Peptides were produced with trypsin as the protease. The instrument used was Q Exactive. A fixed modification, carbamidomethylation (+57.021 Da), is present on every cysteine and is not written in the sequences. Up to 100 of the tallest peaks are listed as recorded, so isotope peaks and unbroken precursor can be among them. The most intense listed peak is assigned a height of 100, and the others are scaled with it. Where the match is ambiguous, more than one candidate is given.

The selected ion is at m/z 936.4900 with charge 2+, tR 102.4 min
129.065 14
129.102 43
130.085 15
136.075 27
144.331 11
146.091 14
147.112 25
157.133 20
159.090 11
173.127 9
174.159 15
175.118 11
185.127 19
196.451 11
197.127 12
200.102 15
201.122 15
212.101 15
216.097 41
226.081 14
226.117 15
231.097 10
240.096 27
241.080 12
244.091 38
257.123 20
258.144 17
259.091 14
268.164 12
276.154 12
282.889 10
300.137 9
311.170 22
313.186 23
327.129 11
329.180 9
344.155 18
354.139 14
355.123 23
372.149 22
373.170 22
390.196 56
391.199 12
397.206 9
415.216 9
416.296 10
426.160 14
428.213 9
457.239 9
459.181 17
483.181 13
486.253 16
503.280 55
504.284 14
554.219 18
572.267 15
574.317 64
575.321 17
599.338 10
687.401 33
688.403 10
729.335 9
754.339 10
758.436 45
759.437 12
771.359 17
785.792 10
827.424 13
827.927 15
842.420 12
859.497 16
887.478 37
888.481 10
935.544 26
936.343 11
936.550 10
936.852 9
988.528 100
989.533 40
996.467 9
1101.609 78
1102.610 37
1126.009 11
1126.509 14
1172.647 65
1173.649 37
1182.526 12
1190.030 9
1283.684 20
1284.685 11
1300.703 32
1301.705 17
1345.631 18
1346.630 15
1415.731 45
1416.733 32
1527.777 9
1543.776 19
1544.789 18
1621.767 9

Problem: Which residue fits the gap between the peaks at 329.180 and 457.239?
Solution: The gap is 128.059, which matches glutamine (Q), residue mass 128.059.

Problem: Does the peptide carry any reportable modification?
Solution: The answer is no.

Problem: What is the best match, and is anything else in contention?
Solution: ISQQDQALTEALALNEK, near certain, 99%

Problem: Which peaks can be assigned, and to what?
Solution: y(1) (147.112), y(2) (276.154), y(3) (390.196), y(4) (503.280), y(5) (574.317), y(6) (687.401), y(7) (758.436), y(8) (887.478), y(9) (988.528), y(10) (1101.609), y(11) (1172.647), y(12) (1300.703), y(13) (1415.731), y(14) (1543.776), b(2) (201.122), b(3) (329.180), b(4) (457.239), b(5) (572.267), b(7) (771.359), y(1)-H2O (129.102), y(1)-NH3 (130.085), y(2)-H2O (258.144), y(3)-NH3 (373.170), y(4)-NH3 (486.253), y(12)-NH3 (1283.684), y(15)-H2O 2+ (827.424), b(3)-H2O (311.170), b(7)-NH3 (754.339), a(2) (173.127), int(AL-CO) (157.133), int(AL) (185.127), int(QA) (200.102), int(SQ) (216.097), int(TE) (231.097), int(QD) (244.091), int(QQ) (257.123), int(QAL) (313.186), int(SQQ) (344.155), int(QQD) (372.149), int(ALTE) (415.216), int(DQAL) (428.213), int(SQQD) (459.181), y(3) iso1 (391.199), y(4) iso1 (504.284), y(5) iso1 (575.321), y(6) iso1 (688.403), y(7) iso1 (759.437), y(15)-H2O 2+ iso1 (827.927), y(8) iso1 (888.481), y(9) iso1 (989.533), y(10) iso1 (1102.610), y(11) iso1 (1173.649), y(12)-NH3 iso1 (1284.685), y(12) iso1 (1301.705), y(13) iso1 (1416.733), y(14) iso1 (1544.789)

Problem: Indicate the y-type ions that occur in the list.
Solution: y1, y2, y3, y4, y5, y6, y7, y8, y9, y10, y11, y12, y13 and y14.

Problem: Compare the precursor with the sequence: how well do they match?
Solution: Referenced to the computed m/z of 936.4891, the error is +1.0 ppm.

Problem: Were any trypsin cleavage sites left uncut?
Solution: No.

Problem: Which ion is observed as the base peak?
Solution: Peak m/z 988.528 -> y(9): the last 9 residues (TEALALNEK), charge 1+.